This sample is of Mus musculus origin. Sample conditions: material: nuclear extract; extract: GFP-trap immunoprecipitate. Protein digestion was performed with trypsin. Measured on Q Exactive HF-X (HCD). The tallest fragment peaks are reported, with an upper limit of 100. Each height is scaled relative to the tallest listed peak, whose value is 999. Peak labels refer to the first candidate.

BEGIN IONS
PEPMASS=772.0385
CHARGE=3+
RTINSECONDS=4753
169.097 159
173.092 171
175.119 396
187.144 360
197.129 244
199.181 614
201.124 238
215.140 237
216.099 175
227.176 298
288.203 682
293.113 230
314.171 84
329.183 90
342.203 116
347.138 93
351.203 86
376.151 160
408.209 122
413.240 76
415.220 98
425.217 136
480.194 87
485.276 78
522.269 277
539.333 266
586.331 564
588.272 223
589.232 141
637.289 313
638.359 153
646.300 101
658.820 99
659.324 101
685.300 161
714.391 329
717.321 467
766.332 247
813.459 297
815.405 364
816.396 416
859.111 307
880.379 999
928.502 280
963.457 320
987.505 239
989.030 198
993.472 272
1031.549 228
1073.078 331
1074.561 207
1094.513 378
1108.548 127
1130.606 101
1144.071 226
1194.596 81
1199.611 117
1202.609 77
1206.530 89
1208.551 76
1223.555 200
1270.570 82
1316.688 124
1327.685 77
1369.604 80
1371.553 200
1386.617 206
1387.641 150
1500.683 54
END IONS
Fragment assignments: 351.203 -> y3 +GFK, 522.269 -> y5 +GN, 637.289 -> y6 +D, 766.332 -> y7 +E, 880.379 -> y8 +N, 993.472 -> y9 +I, 1094.513 -> y10 +T, 1223.555 -> y11 +E, 1386.617 -> y12 +Y, 227.176 -> b2 +II, 815.405 -> b7, 928.502 -> b8 +I, 1206.530 -> y11-NH3, 1369.604 -> y12-NH3, 685.300 -> y12-NH3++, 199.181 -> a2, 329.183 -> ISQ internal, 347.138 -> SQM internal
Possible peptides:
  IISQMNQIYETINEDGNGFK, probability 0.99
Backbone bonds with an ion: 11 of 19
Organism: Mus musculus
Residues the ladder does not order: S3-Q7, G16-N17, G18-K20